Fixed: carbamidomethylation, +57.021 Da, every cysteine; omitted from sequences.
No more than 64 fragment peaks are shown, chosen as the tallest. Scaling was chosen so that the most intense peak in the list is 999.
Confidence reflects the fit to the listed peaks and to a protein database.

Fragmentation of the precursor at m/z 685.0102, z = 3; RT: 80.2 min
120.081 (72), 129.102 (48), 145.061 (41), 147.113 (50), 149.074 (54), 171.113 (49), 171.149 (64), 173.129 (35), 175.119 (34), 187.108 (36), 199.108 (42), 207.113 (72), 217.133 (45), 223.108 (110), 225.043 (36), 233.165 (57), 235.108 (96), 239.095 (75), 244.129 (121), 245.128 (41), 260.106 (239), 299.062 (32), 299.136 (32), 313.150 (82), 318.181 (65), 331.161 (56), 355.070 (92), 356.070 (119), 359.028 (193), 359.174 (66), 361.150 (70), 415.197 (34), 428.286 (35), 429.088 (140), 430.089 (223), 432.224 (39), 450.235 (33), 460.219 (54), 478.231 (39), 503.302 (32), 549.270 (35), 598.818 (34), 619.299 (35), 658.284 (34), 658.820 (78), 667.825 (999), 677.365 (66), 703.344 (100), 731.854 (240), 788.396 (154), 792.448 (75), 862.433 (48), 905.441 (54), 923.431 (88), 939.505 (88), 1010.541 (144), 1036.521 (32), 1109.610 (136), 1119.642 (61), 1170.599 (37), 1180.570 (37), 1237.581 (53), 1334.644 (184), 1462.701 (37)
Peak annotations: [(147.113, "y1 +K"), (549.270, "y4 +ECI"), (677.365, "y5 +K"), (923.431, "y7 +MD"), (1036.521, "y8 +I"), (1180.570, "y10 +GS"), (1237.581, "y11 +G"), (619.299, "y11²⁺"), (1334.644, "y12 +P"), (667.825, "y12²⁺"), (703.344, "y13²⁺ +A"), (1462.701, "y14 +G"), (731.854, "y14²⁺"), (788.396, "y15²⁺ +I"), (905.441, "y17²⁺ +SF"), (145.061, "b2 +SG"), (244.129, "b3 +V"), (331.161, "b4 +S"), (478.231, "b5 +F"), (129.102, "y1-H2O"), (658.820, "y12-H2O²⁺"), (313.150, "b4-H2O"), (460.219, "b5-H2O"), (450.235, "a5"), (171.113, "int. IG"), (187.108, "int. VS"), (207.113, "int. SF-CO"), (235.108, "int. SF"), (299.136, "int. PGGS"), (318.181, "int. FIG"), (120.081, "Imm-F")]
Top candidate: SGVSFIGAPGGSIMDKECIK - 99%
Mods: only the fixed ones
Calculated mass: 2052.0020 Da
Precursor error: +3.3 ppm
Intensity explained: 55%
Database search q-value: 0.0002
Organism: Phaffia rhodozyma
Residues whose order the peaks leave open: S1-G2, G11-S12, M14-D15, E17-I19

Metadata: Sample organism: Phaffia rhodozyma. Recorded for this sample: strain: CBS 6938; genotype: wild type; material: cells; time: 12 h culture; extract: K-ε-GG ubiquitin remnant peptide enrichment. The peptides come from proteins digested with trypsin. Mass spectrometer Q Exactive HF-X, fragmentation HCD.